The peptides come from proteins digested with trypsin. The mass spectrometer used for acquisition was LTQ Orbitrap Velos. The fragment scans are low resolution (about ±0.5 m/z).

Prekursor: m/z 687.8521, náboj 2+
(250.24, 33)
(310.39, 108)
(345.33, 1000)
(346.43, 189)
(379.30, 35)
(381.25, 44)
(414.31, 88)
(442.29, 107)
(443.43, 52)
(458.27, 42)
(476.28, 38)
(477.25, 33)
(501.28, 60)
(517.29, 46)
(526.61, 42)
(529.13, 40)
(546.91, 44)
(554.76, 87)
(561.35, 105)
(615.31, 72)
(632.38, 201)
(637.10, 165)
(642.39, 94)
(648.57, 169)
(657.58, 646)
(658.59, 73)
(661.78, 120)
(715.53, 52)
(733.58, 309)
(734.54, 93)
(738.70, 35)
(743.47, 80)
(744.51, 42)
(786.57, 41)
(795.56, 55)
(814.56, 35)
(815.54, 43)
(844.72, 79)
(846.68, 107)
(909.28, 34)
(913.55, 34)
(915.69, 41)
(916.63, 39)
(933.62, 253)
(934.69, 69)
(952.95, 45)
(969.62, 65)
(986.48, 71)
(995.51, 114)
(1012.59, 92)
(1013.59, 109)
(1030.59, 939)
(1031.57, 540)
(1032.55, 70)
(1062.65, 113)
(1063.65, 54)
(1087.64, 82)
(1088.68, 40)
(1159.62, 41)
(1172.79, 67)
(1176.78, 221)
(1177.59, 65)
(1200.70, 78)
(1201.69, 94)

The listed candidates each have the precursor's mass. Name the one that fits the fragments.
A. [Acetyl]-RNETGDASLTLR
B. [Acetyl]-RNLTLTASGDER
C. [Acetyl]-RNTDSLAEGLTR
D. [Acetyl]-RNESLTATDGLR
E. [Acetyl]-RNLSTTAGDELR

(D)
b and y ions matched: 9 for A, 4 for B, 7 for C, 18 for D and 7 for E.

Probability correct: 0.85
Ions assigned:
y(3): 345.33
y(5): 561.35
y(6): 632.38
y(7): 733.58
y(8): 846.68
y(9): 933.62
y(10): 1062.65
y(11): 1176.78
b(3): 442.29
b(5): 642.39
b(6): 743.47
b(7): 814.56
b(9): 1030.59
b(10): 1087.64
b(11): 1200.70
y(6)-NH3: 615.31
y(11)-NH3: 1159.62
b(9)-H2O: 1012.59
b(9)-NH3: 1013.59
a(3): 414.31
a(4): 501.28
a(7): 786.57
y(7) isotope: 734.54
b(6) isotope: 744.51
y(9) isotope: 934.69
b(9) isotope: 1031.57
y(10) isotope: 1063.65
b(10) isotope: 1088.68
y(11) isotope: 1177.59